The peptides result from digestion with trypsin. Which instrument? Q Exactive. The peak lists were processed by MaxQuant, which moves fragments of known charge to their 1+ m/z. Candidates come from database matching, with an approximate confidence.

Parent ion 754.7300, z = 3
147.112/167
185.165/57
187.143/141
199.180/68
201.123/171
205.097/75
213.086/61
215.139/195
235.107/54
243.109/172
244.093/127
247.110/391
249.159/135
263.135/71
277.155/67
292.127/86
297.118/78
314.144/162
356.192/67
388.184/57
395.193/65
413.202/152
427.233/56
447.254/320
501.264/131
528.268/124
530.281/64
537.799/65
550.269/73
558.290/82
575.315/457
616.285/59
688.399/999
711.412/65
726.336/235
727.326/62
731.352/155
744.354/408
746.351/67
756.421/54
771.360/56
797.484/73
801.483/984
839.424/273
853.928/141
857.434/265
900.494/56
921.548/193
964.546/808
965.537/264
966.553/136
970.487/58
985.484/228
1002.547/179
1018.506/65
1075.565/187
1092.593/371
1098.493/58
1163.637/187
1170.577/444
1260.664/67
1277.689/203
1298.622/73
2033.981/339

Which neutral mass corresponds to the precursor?
2261.168 Da. Working: subtract the proton mass 1.00728 from the m/z, then multiply by 3.

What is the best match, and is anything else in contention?
ITGTQDQIQNAQYLLQNSVK (near certain)

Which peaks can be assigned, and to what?
y1 147.112
a2 187.143
b2 215.139
internal QN 243.109
internal QD 244.093
internal YL-CO 249.159
internal YL 277.155
internal QY 292.127
internal QNA 314.144
internal IQN 356.192
internal TGTQ 388.184
y4 447.254
b5 501.264
y9-H2O(2+) 537.799
y5-NH3 558.290
y5 575.315
b6 616.285
y6 688.399
b7-H2O 726.336
b7-NH3 727.326
b7 744.354
y7 801.483
b8-H2O 839.424
b8 857.434
y8 964.546
b9 985.484
y9-NH3 1075.565
y9 1092.593
y10 1163.637
b11 1170.577
y11-NH3 1260.664
y11 1277.689
b12 1298.622

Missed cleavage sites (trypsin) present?
It has none.

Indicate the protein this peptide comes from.
Heterogeneous nuclear ribonucleoprotein K (HNRNPK, P61978), residues 437 to 456.

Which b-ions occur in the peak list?
b2, b5, b6, b7, b8, b9, b11 and b12.

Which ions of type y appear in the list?
y1, y4, y5, y6, y7, y8, y9, y10 and y11.